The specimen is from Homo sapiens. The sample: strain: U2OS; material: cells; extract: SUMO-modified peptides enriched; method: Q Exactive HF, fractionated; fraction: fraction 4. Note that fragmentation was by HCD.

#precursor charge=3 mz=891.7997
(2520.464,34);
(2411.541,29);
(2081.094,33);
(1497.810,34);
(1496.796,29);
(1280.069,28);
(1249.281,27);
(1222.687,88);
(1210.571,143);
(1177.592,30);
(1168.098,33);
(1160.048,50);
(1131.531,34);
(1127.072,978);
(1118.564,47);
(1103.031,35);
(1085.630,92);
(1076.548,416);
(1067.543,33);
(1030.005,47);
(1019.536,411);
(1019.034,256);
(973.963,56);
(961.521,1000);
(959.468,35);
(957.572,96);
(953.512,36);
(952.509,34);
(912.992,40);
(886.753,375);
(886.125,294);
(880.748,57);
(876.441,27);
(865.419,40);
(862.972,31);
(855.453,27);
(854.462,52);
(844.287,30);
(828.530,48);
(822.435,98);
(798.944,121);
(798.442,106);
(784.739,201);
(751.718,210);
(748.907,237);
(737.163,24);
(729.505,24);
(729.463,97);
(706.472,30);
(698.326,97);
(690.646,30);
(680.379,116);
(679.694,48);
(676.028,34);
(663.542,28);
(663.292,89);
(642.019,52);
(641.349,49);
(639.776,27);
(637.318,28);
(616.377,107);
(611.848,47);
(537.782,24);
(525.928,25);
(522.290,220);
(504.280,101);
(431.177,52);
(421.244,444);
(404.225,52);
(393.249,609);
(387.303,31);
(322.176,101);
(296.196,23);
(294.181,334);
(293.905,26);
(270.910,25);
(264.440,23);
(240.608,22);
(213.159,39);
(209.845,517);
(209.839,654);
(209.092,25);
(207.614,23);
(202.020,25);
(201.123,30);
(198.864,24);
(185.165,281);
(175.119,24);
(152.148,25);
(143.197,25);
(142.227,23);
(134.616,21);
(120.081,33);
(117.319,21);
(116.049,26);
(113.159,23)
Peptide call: [-17.0265]-QPLVTDDPTQVHHHQEVILVQTR
Probability: 99%
Mods: cyclisation to pyroglutamate on the N-terminus | Chemical formula: C117H185N35O37 | Share of listed intensity explained: 67% | Species: Homo sapiens | Measured neutral mass: 2672.377 Da | Residues whose order the peaks leave open: Q1-P2, T9-Q10, L19-V20, Q21-T22
Explained peaks: {"175.119": "y1", "185.165": "int. LV-CO", "201.123": "int. VT", "209.092": "b2", "213.159": "int. LV", "294.181": "a3", "322.176": "b3", "393.249": "a4", "404.225": "y3", "421.244": "b4", "431.177": "int. VTDD", "504.280": "b5-H2O", "522.290": "b5", "611.848": "y10++", "616.377": "y5", "637.318": "b6", "680.379": "y11++", "729.463": "y6", "748.907": "y12++", "784.739": "y20+++", "798.442": "y13++", "798.944": "y13++ 13C", "822.435": "y21+++", "828.530": "y7", "886.125": "prec-NH3+++", "912.992": "y15++", "952.509": "y16-H2O++", "957.572": "y8", "961.521": "y16++", "1019.034": "y17++", "1019.536": "y17++ 13C", "1067.543": "y18-H2O++", "1076.548": "y18++", "1085.630": "y9", "1118.564": "y19-NH3++", "1127.072": "y19++", "1168.098": "y20-NH3++", "1222.687": "y10", "1496.796": "y12", "1497.810": "y12 13C"}